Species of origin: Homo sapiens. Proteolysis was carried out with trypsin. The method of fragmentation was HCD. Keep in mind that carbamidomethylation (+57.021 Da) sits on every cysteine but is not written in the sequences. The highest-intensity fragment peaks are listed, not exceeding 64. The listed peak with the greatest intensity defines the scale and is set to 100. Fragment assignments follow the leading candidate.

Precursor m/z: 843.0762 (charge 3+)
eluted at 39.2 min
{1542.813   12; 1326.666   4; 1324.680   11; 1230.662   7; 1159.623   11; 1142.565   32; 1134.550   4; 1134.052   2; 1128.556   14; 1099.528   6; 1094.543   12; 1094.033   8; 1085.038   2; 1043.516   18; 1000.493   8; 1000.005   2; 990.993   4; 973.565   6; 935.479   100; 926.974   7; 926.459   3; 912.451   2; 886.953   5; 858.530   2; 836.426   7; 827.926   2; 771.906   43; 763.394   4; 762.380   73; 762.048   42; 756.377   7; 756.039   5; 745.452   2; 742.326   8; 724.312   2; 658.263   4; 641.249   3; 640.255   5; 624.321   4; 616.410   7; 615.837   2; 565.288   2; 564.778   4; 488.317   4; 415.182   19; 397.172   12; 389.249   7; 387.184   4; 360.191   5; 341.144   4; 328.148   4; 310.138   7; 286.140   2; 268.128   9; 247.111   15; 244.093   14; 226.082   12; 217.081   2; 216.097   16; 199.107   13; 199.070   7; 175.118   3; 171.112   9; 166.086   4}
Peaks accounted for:
mz,ion
175.118,y1
389.249,y3
488.317,y4
616.410,y5
745.452,y6
858.530,y7
973.565,y8
1159.623,y10
1230.662,y11
615.837,y11^2
1542.813,y14
771.906,y14^2
836.426,y15^2
886.953,y16^2
935.479,y17^2
1000.005,y18^2
1043.516,y19^2
1094.033,y20^2
1142.565,y21^2
762.048,y21^3
244.093,b2
341.144,b3
658.263,b6
763.394,y14-NH3^2
926.974,y17-NH3^2
990.993,y18-H2O^2
1085.038,y20-H2O^2
1134.052,y21-NH3^2
226.082,b2-H2O
640.255,b6-H2O
216.097,a2
171.112,internal PT-CO
199.070,internal SE-H2O
199.107,internal PT
217.081,internal SE
268.128,internal PTS-H2O
286.140,internal PTS
310.138,internal EPT-H2O
328.148,internal EPT
415.182,internal EPTS
762.380,y21^3 isotope
1094.543,y20^2 isotope
1134.550,y21-NH3^2 isotope
Peptide call: NEPTSEPTEPSQAGEDLEKVTLR
Reliability: 99%
Modifications: none
Elemental formula: C105H171N29O43
Theoretical neutral mass: 2526.2086 Da
Precursor error: -0.7 ppm
Explained intensity: 82%
Cleavages seen: 17 of 22
Protein: E3 ubiquitin-protein ligase Jade-2 (JADE2, Q9NQC1)
Protein's organism: Homo sapiens
Residues the ladder does not order: N1-E2, P10-Q12, G14-E15, T21-L22